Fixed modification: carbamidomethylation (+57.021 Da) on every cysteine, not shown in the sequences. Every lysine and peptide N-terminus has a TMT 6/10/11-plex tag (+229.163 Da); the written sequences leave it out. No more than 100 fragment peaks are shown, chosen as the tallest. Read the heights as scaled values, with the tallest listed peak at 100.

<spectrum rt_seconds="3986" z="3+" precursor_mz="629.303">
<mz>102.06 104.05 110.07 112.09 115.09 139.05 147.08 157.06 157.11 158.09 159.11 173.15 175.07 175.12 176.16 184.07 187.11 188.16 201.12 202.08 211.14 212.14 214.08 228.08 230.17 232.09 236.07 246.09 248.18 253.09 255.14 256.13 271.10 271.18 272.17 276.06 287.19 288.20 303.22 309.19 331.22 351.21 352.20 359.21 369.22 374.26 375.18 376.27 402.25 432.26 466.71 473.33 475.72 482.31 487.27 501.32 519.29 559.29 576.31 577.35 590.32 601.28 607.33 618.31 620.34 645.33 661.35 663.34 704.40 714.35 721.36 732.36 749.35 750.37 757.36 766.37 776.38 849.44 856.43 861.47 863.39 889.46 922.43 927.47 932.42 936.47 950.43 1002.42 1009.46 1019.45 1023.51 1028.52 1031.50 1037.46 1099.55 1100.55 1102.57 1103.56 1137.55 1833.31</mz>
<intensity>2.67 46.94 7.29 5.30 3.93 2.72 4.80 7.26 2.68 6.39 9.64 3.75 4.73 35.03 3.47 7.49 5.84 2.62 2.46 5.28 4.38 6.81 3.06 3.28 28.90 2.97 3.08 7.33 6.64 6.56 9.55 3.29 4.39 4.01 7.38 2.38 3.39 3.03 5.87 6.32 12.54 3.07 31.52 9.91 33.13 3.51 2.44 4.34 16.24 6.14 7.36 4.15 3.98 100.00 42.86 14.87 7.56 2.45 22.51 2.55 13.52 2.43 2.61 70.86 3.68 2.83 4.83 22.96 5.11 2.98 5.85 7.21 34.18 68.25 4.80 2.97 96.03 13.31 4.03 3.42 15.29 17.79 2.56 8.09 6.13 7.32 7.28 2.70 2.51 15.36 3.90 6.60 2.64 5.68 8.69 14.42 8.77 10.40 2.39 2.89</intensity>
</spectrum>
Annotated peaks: 175.12: y1, 288.20: y2, 432.26: y4, 519.29: y5, 576.31: y6, 663.34: y7, 750.37: y8, 849.44: y9, 936.47: y10, 1023.51: y11, 1137.55: y12, 359.21: b1, 487.27: b2, 618.31: b3, 749.35: b4, 863.39: b5, 950.43: b6, 1037.46: b7, 157.11: y1-H2O, 158.09: y1-NH3, 271.18: y2-NH3, 559.29: y6-NH3, 645.33: y7-H2O, 732.36: y8-H2O, 601.28: b3-NH3, 932.42: b6-H2O, 1019.45: b7-H2O, 331.22: a1, 590.32: a3, 721.36: a4, 922.43: a6, 1009.46: a7, 147.08: int SS-CO, 157.06: int SS-H2O, 159.11: int SV-CO, 175.07: int SS, 184.07: int NS-H2O, 187.11: int SV, 201.12: int SL, 202.08: int NS, 214.08: int SSG-H2O, 232.09: int SSG, 246.09: int MN, 102.06: imm(E), 104.05: imm(M), 112.09: imm(R-NH3), 230.17: cleaved tag
Possible identities: {"EQMMNSSVSSGSGSLR": 0.99}
Formula: C71[13C]4H129N22[15N]O29S2
Theoretical neutral mass: 1884.8873 Da
Cleavages seen: 14 of 15
From protein: Disks large homolog 1 (Dlg1, Q811D0)
Residues: 562-577
Taxon: Mus musculus
Order not fixed by the main ion series: G13-S14
Probably co-isolated: TAVCDIPPR/2 at m/z 629.34, with 272.17: y2, 369.22: y3, 402.25: b2, 482.31: y4, 501.32: b3, 661.35: b4, 757.36: y6, 776.38: b5, 856.43: y7, 889.46: b6, 927.47: y8

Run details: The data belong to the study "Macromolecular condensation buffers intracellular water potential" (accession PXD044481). Taxonomy: Mus musculus. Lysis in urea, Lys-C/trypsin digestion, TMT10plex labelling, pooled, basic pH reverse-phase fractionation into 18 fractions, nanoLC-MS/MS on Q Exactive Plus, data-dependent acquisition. Sample conditions: material: primary lung fibroblasts; tmt channels: control, hypoosmotic, hyperosmotic, low temperature, high temperature (duplicates) mixed in one run. Digestion protease: trypsin. Peptide fragmentation: HCD.